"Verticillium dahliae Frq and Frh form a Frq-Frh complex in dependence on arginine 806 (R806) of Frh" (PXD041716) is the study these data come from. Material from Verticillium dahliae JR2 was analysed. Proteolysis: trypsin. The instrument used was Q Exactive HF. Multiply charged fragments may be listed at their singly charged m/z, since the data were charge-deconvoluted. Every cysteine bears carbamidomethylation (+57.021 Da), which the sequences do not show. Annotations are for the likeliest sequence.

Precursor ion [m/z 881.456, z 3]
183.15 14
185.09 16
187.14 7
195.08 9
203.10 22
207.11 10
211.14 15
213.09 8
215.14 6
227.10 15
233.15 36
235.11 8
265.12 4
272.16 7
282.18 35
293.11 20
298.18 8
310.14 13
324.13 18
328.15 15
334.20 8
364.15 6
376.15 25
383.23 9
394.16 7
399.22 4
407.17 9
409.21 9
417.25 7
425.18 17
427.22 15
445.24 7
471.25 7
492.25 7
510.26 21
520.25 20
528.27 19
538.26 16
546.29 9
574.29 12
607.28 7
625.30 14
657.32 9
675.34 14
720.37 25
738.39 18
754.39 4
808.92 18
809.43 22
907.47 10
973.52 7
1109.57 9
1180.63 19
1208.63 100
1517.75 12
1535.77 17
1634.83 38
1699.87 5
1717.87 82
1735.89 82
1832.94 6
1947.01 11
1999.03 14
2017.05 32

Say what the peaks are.
233.15 y2; 334.20 y3; 907.47 y8; 324.13 b3; 425.18 b4; 538.26 b5; 625.30 b6; 738.39 b7; 1109.57 b10; 1208.63 b11; 1535.77 b14; 1634.83 b15; 1735.89 b16; 1832.94 b17; 973.52 b18++; 2017.05 b19; 215.14 y2-H2O; 407.17 b4-H2O; 520.25 b5-H2O; 607.28 b6-H2O; 720.37 b7-H2O; 1517.75 b14-H2O; 808.92 b15-H2O++; 1717.87 b16-H2O; 1999.03 b19-H2O; 1180.63 a11; 183.15 int(PL-CO); 185.09 int(TT-H2O); 203.10 int(TT); 207.11 int(AY-CO); 211.14 int(PL); 227.10 int(PE); 235.11 int(AY); 265.12 int(YE-CO); 282.18 int(PLA); 293.11 int(YE); 298.18 int(VTP); 310.14 int(PET-H2O); 328.15 int(PET); 364.15 int(AYE); 376.15 int(YET-H2O); 383.23 int(TPLA); 394.16 int(YET); 399.22 int(TVTP); 427.22 int(VPET); 445.24 int(PLAY); 471.25 int(KENV); 528.27 int(PETVT); 574.29 int(PLAYE); 675.34 int(PLAYET)

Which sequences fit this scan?
DAHTISLKENVPETVTPLAYETTI
Posterior probability: 0.95

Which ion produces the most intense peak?
The ion b11 accounts for m/z 1208.63: the first 11 residues (DAHTISLKENV), charge 1+.